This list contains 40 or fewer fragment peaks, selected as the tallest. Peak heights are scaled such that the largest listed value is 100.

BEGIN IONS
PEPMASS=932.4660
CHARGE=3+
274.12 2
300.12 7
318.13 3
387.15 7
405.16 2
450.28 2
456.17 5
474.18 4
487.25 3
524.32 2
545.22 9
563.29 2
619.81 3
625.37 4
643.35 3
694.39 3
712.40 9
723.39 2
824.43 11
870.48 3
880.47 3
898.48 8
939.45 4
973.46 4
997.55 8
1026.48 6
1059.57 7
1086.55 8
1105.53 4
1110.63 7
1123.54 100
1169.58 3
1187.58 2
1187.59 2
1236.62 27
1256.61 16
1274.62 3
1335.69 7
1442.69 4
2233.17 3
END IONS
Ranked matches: {"[Acetyl]-SSTSSAPAKGGITSWVLPSDTSGEFKR": 0.99}
Modifications: acetylation on the N-terminus
Elemental formula: C121H191N33O43
Theoretical neutral mass: 2794.3774 Da
Precursor mass error: -0.4 ppm
Bonds covered: 15 of 26
Neutral mass: 2794.376 Da
Identified fragments: {"y3": 450.28, "y6": 723.39, "y7": 824.43, "y8": 939.45, "y9": 1026.48, "y10": 1123.54, "y11": 1236.62, "y12": 1335.69, "y21": 2233.17, "b3": 318.13, "b4": 405.16, "b11": 973.46, "b12": 1086.55, "b13": 1187.59, "b14": 1274.62, "y10-H2O": 1105.53, "b3-H2O": 300.12, "b4-H2O": 387.15, "b5-H2O": 474.18, "b6-H2O": 545.22, "b13-H2O": 1169.58, "b14-H2O": 1256.61, "b15-H2O": 1442.69, "int. SW": 274.12, "int. PAKGGI": 524.32}

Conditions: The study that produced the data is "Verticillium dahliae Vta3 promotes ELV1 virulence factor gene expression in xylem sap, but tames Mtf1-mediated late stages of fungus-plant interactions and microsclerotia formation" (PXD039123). Taxonomy: Verticillium dahliae JR2. Sample conditions: strain: JR2; material: mycelium; medium: potato dextrose medium; time: 5 days growth; extract: GFP-Trap pull-down eluate. Digestion was done with trypsin. Instrument = Q Exactive HF. The peak lists were processed by MaxQuant, which moves fragments of known charge to their 1+ m/z.